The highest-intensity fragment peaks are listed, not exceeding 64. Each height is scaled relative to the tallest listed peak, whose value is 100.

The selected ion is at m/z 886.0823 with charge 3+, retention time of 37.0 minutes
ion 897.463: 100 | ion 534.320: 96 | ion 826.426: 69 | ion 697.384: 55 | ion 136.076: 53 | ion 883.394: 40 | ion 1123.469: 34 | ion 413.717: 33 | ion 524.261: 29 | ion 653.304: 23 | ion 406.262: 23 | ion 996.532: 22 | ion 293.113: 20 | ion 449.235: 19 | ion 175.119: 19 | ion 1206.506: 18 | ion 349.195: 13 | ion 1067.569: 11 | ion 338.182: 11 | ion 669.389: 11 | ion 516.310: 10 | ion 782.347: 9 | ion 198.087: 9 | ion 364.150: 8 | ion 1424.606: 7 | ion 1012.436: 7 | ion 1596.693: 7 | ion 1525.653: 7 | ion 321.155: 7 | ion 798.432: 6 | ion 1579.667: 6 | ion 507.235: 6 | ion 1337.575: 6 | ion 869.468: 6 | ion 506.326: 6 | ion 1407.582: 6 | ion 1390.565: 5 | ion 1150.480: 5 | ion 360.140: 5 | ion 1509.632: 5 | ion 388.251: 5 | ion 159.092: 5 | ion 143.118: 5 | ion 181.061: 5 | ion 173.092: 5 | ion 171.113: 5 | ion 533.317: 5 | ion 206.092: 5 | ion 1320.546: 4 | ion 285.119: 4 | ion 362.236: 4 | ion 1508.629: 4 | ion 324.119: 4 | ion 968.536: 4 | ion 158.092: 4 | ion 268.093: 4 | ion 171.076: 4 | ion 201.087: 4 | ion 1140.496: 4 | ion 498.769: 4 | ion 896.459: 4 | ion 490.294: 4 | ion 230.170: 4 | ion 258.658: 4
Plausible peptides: {"[+304.2071]-TQYEAVATSNM[+15.9949]QETEEWYR": 0.90}
Modified residues: a TMTpro tag on the N-terminus and oxidation on M11; Chemical formula: C108[13C]7H171N27[15N]2O41S; Calculated monoisotopic mass: 2655.2084 Da; Precursor mass error: +6.3 ppm; Matched intensity: 80%; Protein match: Glial fibrillary acidic protein (Gfap, P47819); Protein's organism: Rattus norvegicus; Observed mass: 2655.225 Da; Stretches of unproven order: T8-M11
Peak annotations:
ion 897.463: 100 = b5 | ion 534.320: 96 = b2 | ion 826.426: 69 = b4 | ion 697.384: 55 = b3 | ion 136.076: 53 = imm Y | ion 883.394: 40 = y6 | ion 1123.469: 34 = y8-NH3 | ion 413.717: 33 = unassigned | ion 524.261: 29 = y3 | ion 653.304: 23 = y4 | ion 406.262: 23 = b1 | ion 996.532: 22 = b6 | ion 293.113: 20 = int YE | ion 449.235: 19 = unassigned | ion 175.119: 19 = y1 | ion 1206.506: 18 = unassigned | ion 349.195: 13 = unassigned | ion 1067.569: 11 = b7 | ion 338.182: 11 = y2 | ion 669.389: 11 = a3 | ion 516.310: 10 = b2-H2O | ion 782.347: 9 = y5 | ion 198.087: 9 = unassigned | ion 364.150: 8 = int YEA | ion 1424.606: 7 = y11-CH4SO | ion 1012.436: 7 = y7 | ion 1596.693: 7 = y13-CH4SO | ion 1525.653: 7 = y12-CH4SO | ion 321.155: 7 = y2-NH3 | ion 798.432: 6 = a4 | ion 1579.667: 6 = unassigned | ion 507.235: 6 = y3-NH3 | ion 1337.575: 6 = y10-CH4SO | ion 869.468: 6 = a5 | ion 506.326: 6 = a2 | ion 1407.582: 6 = unassigned | ion 1390.565: 5 = unassigned | ion 1150.480: 5 = unassigned | ion 360.140: 5 = int ETE | ion 1509.632: 5 = unassigned | ion 388.251: 5 = unassigned | ion 159.092: 5 = imm W | ion 143.118: 5 = int AV-CO | ion 181.061: 5 = unassigned | ion 173.092: 5 = int AT | ion 171.113: 5 = int AV | ion 533.317: 5 = unassigned | ion 206.092: 5 = unassigned | ion 1320.546: 4 = unassigned | ion 285.119: 4 = unassigned | ion 362.236: 4 = unassigned | ion 1508.629: 4 = unassigned | ion 324.119: 4 = unassigned | ion 968.536: 4 = a6 | ion 158.092: 4 = y1-NH3 | ion 268.093: 4 = unassigned | ion 171.076: 4 = unassigned | ion 201.087: 4 = int EA | ion 1140.496: 4 = y8 | ion 498.769: 4 = unassigned | ion 896.459: 4 = unassigned | ion 490.294: 4 = unassigned | ion 230.170: 4 = unassigned | ion 258.658: 4 = unassigned

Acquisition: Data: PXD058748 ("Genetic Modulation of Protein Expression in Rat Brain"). Material from Rattus norvegicus was analysed. Conditions of this sample: material: whole brain. Cleaved with trypsin. MS/MS on Orbitrap Fusion, fragmentation by HCD.